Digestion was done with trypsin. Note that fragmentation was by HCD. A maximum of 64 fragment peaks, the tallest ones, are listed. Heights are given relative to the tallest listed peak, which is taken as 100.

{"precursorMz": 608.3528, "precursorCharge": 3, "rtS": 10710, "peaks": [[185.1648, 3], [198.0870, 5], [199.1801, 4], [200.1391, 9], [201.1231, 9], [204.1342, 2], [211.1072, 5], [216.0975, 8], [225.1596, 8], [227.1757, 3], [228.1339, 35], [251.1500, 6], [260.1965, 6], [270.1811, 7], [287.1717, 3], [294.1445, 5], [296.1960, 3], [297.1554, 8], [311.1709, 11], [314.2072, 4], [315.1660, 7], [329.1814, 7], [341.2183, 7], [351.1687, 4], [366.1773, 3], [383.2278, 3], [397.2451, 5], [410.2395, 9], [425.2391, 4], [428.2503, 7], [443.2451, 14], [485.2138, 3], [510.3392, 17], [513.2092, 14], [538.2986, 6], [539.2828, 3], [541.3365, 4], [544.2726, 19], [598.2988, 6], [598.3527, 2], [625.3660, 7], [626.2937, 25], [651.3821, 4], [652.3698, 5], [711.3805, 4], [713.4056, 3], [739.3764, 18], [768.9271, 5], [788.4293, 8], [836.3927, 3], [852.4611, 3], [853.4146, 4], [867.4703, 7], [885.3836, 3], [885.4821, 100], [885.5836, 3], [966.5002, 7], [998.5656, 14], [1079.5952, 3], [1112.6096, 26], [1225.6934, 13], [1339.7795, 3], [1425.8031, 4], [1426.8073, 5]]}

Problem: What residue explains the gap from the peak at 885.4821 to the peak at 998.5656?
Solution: The gap comes to 113.0835. The residue that fits is leucine or isoleucine (L/I), residue mass 113.0841.

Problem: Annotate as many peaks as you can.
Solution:
260.1965	y2 +LK
510.3392	y4 +HI
625.3660	y5 +D
788.4293	y6 +Y
885.4821	y7 +P
443.2451	y7++
998.5656	y8 +L
1112.6096	y9 +N
1225.6934	y10 +I
1425.8031	y12 +SI
713.4056	y12++
270.1811	b3 +GLV
598.3527	b6 +QSI
867.4703	y7-H2O
768.9271	y13-NH3++
198.0870	int(QS-H2O)
199.1801	int(II-CO)
200.1391	int(VQ-CO)
201.1231	int(SI)
216.0975	int(QS)
227.1757	int(II)
228.1339	int(VQ)
251.1500	int(HI)
296.1960	int(SII-H2O)
297.1554	int(VQS-H2O)
311.1709	int(QSI-H2O)
314.2072	int(SII)
315.1660	int(VQS)
329.1814	int(QSI)
341.2183	int(LVQ)
366.1773	int(DHI)
428.2503	int(LVQS)
513.2092	int(PYDH)
626.2937	int(PYDHI)
739.3764	int(PYDHIL)
1426.8073	y12 isotope

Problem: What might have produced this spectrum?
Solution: GLVQSIINLPYDHILK
Probability: 99%

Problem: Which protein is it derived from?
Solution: Carboxyl-terminal protease (ctpA-2, Q8KAA8), residues 344 to 359.

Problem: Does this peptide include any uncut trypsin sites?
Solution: No site was missed.

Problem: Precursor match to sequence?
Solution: The theoretical m/z is 608.3524, which gives an error of +0.7 ppm.